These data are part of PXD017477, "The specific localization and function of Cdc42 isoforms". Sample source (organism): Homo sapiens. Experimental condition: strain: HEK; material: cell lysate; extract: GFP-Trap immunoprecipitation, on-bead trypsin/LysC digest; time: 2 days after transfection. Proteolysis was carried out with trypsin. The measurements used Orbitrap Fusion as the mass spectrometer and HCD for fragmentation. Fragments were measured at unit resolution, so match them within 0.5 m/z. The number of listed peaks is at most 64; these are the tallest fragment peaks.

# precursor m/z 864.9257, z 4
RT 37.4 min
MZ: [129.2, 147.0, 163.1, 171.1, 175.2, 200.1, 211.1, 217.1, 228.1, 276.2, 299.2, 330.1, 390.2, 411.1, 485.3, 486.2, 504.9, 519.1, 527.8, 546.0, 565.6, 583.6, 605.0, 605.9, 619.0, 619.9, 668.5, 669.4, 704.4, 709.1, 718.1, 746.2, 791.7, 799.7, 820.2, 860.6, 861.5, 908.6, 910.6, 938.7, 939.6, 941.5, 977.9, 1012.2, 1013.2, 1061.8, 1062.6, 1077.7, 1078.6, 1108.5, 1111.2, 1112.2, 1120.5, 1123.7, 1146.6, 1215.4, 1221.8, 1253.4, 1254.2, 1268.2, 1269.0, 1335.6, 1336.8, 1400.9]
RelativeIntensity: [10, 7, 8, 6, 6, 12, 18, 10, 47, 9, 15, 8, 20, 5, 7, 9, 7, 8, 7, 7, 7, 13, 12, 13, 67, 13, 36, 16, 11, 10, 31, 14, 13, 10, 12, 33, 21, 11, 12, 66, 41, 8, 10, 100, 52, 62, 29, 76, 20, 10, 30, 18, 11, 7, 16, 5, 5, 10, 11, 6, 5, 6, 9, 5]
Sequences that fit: {"VQATEKHQDQAVVFGVDDNQDYNRPVINEK": 0.99}
Mods: none | Elemental formula: C148H230N44O52 | Theoretical neutral mass: 3455.6706 Da | Matched intensity: 52% | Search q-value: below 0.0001 | Source protein: Isoform 2 of Centrosomal protein of 170 kDa (CEP170, Q5SW79-2) | Position in protein: 413-442 | Neutral mass: 3455.674 Da
Peak annotations: y1 (147.0); y2 (276.2); y3 (390.2); y16++ (938.7); y17++ (1012.2); y18++ (1061.8); y19++ (1111.2); y20++ (1146.6); y22++ (1268.2); y24++ (1400.9); b2 (228.1); b3 (299.2); b9++ (519.1); b10++ (583.6); b11++ (619.0); b12 (1335.6); b12++ (668.5); b13++ (718.1); b14++ (791.7); b15++ (820.2); y1-H2O (129.2); y4-NH3 (486.2); b2-NH3 (211.1); a2 (200.1)